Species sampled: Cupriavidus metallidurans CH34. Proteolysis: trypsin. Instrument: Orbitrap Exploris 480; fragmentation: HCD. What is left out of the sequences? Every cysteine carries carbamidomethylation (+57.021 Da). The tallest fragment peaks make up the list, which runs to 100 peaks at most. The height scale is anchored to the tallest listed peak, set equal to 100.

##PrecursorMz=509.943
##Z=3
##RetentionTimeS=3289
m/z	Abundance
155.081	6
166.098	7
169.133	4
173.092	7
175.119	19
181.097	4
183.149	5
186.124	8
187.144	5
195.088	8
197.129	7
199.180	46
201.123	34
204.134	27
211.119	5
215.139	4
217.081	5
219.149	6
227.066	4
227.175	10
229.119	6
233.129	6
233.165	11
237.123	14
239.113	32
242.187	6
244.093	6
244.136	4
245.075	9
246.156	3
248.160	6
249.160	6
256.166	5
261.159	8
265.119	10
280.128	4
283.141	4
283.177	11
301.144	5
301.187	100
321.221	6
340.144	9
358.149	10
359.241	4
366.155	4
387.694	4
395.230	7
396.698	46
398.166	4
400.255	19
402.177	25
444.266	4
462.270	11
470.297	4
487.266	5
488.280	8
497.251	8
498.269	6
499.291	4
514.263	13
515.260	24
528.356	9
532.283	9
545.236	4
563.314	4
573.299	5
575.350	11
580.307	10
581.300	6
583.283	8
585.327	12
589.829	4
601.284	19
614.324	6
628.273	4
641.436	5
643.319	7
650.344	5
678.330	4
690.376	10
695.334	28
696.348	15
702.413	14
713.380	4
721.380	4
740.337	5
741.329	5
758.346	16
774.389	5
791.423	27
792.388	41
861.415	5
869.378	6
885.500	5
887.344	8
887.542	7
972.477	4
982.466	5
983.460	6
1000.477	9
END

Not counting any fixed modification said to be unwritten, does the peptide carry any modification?
No modification to report.

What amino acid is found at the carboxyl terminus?
Lysine [K].

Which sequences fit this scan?
1) HTYLQDELKVPGK [99%]

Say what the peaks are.
y2-H2O (186.12) | y2 (204.13) | a2 (211.12) | b2 (239.11) | y5-NH3^2 (256.17) | y3-H2O (283.18) | y3 (301.19) | y6^2 (321.22) | y4 (400.26) | b3 (402.18) | internal-ELKV (470.30) | a4 (487.27) | b4-H2O (497.25) | b4 (515.26) | b10^2 (614.32) | y6 (641.44) | b5 (643.32) | b6-H2O (740.34) | b6 (758.35) | b7-H2O (869.38) | y8 (885.50) | a8 (972.48) | b8-H2O (982.47) | b8 (1000.48)

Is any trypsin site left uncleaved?
1, C-terminal to K9.

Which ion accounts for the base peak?
Ion y3 is the peak at m/z 301.187: the last 3 residues (PGK), charge 1+.

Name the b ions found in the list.
b2, b3, b4, b5, b6, b8 and b10.